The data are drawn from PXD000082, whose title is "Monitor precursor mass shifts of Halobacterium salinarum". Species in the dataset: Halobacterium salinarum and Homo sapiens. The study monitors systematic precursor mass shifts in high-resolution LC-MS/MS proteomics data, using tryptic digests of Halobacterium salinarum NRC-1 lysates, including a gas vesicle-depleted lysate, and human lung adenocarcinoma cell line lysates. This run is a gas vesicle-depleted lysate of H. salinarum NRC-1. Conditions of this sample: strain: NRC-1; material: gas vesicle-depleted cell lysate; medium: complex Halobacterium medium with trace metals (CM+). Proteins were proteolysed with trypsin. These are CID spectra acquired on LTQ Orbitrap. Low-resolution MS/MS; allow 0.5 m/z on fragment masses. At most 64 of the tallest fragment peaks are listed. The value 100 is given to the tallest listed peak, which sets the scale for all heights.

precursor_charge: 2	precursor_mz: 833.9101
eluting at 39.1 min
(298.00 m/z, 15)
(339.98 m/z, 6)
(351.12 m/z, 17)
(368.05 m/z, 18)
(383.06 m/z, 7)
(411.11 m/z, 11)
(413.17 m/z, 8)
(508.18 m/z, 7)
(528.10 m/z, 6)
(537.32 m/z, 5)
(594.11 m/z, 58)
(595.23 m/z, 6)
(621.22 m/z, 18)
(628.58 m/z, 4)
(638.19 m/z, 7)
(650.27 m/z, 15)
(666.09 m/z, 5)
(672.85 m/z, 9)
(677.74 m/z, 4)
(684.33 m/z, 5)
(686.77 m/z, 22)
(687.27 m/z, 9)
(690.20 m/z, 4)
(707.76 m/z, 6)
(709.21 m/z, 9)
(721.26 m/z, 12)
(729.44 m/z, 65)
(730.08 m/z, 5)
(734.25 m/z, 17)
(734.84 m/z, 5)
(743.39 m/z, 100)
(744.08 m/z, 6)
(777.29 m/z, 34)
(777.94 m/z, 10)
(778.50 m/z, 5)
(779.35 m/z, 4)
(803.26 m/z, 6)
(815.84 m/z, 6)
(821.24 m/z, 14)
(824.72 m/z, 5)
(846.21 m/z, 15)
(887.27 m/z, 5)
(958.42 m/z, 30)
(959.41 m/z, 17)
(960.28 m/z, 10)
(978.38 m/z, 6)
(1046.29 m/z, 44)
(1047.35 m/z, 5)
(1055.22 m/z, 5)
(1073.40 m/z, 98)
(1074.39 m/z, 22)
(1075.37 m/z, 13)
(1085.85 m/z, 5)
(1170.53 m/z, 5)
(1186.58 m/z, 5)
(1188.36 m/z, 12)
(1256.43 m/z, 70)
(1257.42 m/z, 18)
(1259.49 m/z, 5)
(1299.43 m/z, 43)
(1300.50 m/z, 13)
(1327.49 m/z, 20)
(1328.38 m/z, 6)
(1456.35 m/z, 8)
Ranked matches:
* LPEAPISIHDPEWY (secure, 99%)
Modifications: none | Formula: C79H111N17O23 | Precursor error: +1.1 ppm | Share of listed intensity explained: 67% | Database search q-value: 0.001 | Protein: Flavin-dependent pyridine nucleotideoxidoreductase (noxA, Q9HP48) | Protein positions: 54-67 | Species: Halobacterium salinarum | Residues whose order the peaks leave open: P2-E3, S7-I8
Ion assignments: 339.98 = b3 | 368.05 = y2 | 383.06 = a4 | 411.11 = b4 | 508.18 = b5 | 594.11 = y4 | 595.23 = y4 M+1 | 621.22 = b6 | 628.58 = y10++ | 650.27 = b12++ | 690.20 = b7-H2O | 709.21 = y5 | 743.39 = b13++ | 777.29 = y13++ | 803.26 = b8-H2O | 821.24 = b8 | 824.72 = prec-H2O++ | 846.21 = y6 | 958.42 = b9 | 1046.29 = y8 | 1047.35 = y8 M+1 | 1073.40 = b10 | 1074.39 = b10 M+1 | 1170.53 = b11 | 1256.43 = y10 | 1257.42 = y10 M+1 | 1299.43 = b12 | 1300.50 = b12 M+1 | 1327.49 = y11 | 1328.38 = y11 M+1